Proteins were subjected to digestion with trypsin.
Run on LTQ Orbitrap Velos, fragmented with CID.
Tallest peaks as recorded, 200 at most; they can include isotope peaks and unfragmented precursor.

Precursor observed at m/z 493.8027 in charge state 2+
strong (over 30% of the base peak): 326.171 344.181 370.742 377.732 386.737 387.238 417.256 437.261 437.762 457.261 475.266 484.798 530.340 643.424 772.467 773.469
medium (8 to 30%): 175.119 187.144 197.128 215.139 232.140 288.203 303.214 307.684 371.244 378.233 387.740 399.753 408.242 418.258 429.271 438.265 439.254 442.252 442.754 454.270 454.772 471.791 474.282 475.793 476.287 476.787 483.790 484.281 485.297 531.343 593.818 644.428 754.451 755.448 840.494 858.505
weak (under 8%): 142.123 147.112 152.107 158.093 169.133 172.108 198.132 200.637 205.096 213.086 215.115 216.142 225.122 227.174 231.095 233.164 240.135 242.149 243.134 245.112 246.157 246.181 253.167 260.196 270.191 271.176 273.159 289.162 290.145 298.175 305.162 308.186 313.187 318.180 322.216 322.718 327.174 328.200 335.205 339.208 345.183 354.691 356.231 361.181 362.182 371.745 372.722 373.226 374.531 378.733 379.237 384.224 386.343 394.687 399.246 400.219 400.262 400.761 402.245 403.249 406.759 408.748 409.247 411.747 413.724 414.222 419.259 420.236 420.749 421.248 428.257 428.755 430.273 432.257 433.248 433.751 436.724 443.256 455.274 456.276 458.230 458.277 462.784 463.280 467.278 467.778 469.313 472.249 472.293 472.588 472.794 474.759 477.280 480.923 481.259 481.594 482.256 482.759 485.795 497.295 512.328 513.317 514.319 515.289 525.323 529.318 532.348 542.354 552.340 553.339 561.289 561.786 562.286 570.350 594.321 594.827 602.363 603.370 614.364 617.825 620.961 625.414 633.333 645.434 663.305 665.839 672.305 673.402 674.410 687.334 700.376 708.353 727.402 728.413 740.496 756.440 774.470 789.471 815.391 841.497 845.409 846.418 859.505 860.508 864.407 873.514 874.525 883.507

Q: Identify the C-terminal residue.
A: Lysine, i.e. K.

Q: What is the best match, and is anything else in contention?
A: LTEILNRK, probability 99%

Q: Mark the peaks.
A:
147.11 y1
187.14 a2
197.13 b2-H2O
198.13 b2-H2O iso1
213.09 internal-TE-H2O
215.14 b2
216.14 b2 iso1
225.12 internal-EI-H2O
227.17 internal-IL
231.10 internal-TE
243.13 internal-EI
303.21 y2
322.22 y5(2+)
322.72 y5(2+) iso1
326.17 b3-H2O
327.17 b3-H2O iso1
344.18 b3
345.18 b3 iso1
377.73 y6-H2O(2+)
378.23 y6-H2O(2+) iso1
378.73 y6-H2O(2+) iso2
379.24 y6-H2O(2+) iso3
386.74 y6(2+)
387.24 y6(2+) iso1
387.74 y6(2+) iso2
399.25 y3-H2O
411.75 b7-H2O(2+)
417.26 y3
418.26 y3 iso1
419.26 y3 iso2
420.75 b7(2+)
421.25 b7(2+) iso1
428.26 y7-H2O(2+)
428.76 y7-H2O(2+) iso1
429.27 a4
430.27 a4 iso1
437.26 y7(2+)
437.76 y7(2+) iso1
438.27 y7(2+) iso2
439.25 b4-H2O
457.26 b4
484.80 parent-H2O(2+)
485.30 parent-H2O(2+) iso1
485.80 parent-H2O(2+) iso2
512.33 y4-H2O
513.32 y4-NH3
514.32 y4-NH3 iso1
530.34 y4
531.34 y4 iso1
532.35 y4 iso2
542.35 a5
552.34 b5-H2O
553.34 b5-H2O iso1
570.35 b5
643.42 y5
644.43 y5 iso1
645.43 y5 iso2
754.45 y6-H2O
755.45 y6-H2O iso1
772.47 y6
773.47 y6 iso1
774.47 y6 iso2
840.49 b7
841.50 b7 iso1
873.51 y7
874.53 y7 iso1